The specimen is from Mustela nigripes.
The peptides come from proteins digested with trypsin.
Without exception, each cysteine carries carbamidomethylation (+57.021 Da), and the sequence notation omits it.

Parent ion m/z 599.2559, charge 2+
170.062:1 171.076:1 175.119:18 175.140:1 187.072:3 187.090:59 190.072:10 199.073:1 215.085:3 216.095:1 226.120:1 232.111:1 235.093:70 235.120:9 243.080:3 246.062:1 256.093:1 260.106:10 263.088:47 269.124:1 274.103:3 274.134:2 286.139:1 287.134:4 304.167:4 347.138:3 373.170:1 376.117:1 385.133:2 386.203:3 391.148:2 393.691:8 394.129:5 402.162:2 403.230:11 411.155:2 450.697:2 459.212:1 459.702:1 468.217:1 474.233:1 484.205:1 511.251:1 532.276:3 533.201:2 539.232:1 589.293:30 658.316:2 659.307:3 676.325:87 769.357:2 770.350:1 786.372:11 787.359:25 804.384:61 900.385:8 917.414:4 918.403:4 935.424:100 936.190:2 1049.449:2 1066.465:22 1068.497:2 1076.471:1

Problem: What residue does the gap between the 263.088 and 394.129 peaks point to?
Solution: They sit 131.041 apart, and that matches methionine (M) (residue mass 131.040).

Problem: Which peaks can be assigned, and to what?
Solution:
m/z 175.119: y1
m/z 403.230: y3
m/z 532.276: y4
m/z 589.293: y5
m/z 676.325: y6
m/z 804.384: y7
m/z 935.424: y8
m/z 468.217: y8++
m/z 1066.465: y9
m/z 263.088: b2
m/z 394.129: b3
m/z 287.134: y2-NH3
m/z 386.203: y3-NH3
m/z 658.316: y6-H2O
m/z 786.372: y7-H2O
m/z 787.359: y7-NH3
m/z 393.691: y7-H2O++
m/z 917.414: y8-H2O
m/z 918.403: y8-NH3
m/z 459.212: y8-H2O++
m/z 459.702: y8-NH3++
m/z 376.117: b3-H2O
m/z 235.093: a2
m/z 187.072: internal GE
m/z 232.111: internal MQ-CO
m/z 256.093: internal SGE-H2O
m/z 260.106: internal MQ
m/z 274.103: internal SGE
m/z 286.139: internal GEV
m/z 347.138: internal MQS
m/z 373.170: internal SGEV
m/z 391.148: internal MMQ
m/z 402.162: internal QSGE

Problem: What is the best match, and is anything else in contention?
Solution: MMMQSGEVER 99%

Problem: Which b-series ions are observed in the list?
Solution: b2 and b3.

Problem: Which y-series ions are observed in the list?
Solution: y1, y3, y4, y5, y6, y7, y8 and y9.

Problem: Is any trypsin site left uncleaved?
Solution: No.

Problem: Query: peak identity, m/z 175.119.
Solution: m/z 175.119 is identified as y1, representing the last residue (R), charge 1+.